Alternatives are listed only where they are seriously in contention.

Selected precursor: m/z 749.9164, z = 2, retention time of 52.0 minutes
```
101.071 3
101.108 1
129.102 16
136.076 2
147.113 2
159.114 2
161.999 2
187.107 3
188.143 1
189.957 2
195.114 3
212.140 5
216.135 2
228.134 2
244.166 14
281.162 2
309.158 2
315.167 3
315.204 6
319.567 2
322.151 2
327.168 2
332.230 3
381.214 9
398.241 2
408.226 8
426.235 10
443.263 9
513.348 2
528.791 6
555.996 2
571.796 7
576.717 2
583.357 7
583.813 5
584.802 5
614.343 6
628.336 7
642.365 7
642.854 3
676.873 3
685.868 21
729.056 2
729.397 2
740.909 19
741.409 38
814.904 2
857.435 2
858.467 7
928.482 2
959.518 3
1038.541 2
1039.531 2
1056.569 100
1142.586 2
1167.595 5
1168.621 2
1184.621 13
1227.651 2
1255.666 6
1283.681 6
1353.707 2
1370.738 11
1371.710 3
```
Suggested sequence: KSVQPTSEERIPK
Confidence: near certain, 99%
Intensity explained: 80%
Bonds covered: 11 of 12
Source protein: Septin-9 (SEPTIN9, Q9UHD8)
Residues: 326-338
What each peak is: y9 (1056.569), prec-NH3++ (741.409), y12++ (685.868), prec-H2O++ (740.909), y1-H2O (129.102), y2 (244.166), y10 (1184.621), y12 (1370.738), b4-NH3 (426.235), b4 (443.263), b11++ (628.336), b10++ (571.796), y7 (858.467), y9++ (528.791), b11 (1255.666), y11 (1283.681), b3 (315.204), y10-NH3 (1167.595), y10-H2O++ (583.813), internal-SVQ (315.167), y8 (959.518), internal-SV (187.107), imm. Q (101.071), b12++ (676.873), internal-VQ (228.134), b10 (1142.586), y9-H2O (1038.541), y12-NH3 (1353.707), y9-NH3 (1039.531), b8 (857.435), b2 (216.135), y1 (147.113), internal-QPT (327.168), internal-QPT-H2O (309.158), internal-SV-CO (159.114), y4 (513.348), a1 (101.108)

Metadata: Species: Homo sapiens. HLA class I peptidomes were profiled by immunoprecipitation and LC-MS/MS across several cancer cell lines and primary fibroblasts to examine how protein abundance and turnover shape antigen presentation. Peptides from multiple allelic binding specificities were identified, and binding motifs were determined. Conditions of this sample: strain: HCC1143; material: cells; extract: HLA class I bound peptides (immunoprecipitation); method: Q Exactive. Precursors were fragmented using HCD.